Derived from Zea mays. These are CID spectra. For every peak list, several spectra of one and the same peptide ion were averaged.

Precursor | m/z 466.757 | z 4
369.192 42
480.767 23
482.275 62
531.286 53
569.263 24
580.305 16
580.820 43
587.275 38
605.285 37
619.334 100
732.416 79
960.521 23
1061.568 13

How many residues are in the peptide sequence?
It contains 16 residues.

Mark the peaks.
y3 369.192
y8²⁺ 480.767
y4 482.275
y9²⁺ 531.286
y10²⁺ 580.820
b5-H2O 587.275
b5 605.285
y5 619.334
y6 732.416
y8 960.521
y9 1061.568

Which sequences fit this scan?
EFLNTVVTDILHLHGR - very high, 99%

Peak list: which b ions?
b5.